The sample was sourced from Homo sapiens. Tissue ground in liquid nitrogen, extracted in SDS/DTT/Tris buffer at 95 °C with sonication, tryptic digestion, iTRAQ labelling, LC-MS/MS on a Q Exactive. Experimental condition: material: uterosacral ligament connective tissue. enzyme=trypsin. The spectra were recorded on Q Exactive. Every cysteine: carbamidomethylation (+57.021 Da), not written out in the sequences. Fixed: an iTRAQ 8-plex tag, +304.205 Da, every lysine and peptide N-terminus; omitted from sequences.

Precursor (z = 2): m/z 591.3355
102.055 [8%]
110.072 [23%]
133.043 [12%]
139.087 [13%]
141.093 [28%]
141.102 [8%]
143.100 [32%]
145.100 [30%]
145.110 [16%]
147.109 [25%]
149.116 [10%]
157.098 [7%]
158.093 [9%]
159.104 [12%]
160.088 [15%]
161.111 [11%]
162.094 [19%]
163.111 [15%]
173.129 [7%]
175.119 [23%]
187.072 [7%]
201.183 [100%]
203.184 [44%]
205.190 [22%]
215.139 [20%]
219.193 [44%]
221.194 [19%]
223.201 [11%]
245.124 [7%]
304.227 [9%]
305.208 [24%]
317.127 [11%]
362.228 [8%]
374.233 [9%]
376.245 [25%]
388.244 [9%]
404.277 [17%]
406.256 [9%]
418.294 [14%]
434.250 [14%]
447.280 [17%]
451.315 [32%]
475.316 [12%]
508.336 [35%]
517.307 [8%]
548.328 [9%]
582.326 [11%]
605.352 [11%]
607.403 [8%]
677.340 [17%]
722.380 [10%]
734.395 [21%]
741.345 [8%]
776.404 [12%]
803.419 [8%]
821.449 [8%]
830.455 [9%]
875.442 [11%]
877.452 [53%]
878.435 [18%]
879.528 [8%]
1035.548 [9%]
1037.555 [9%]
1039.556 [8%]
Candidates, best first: {"TVCGVVSR": 0.90}
Modified residues: only the fixed ones
Elemental formula: C42[13C]7H88N15[15N]O15S
Monoisotopic mass: 1180.6541 Da
Mass error: +2.0 ppm
Explained intensity: 12%
Backbone bonds with an ion: 6 of 7
Protein: Hexokinase-1 (HK1, P19367)
Protein positions: 821-828
Measured neutral mass: 1180.656 Da
Fragment annotation: 133.043: imm. C(cam) | 158.093: y1-NH3 | 175.119: y1 | 245.124: y2-NH3 | 406.256: b1 | 517.307: y5 | 582.326: prec-H2O++ | 677.340: y6 | 722.380: b4 | 776.404: y7 | 821.449: b5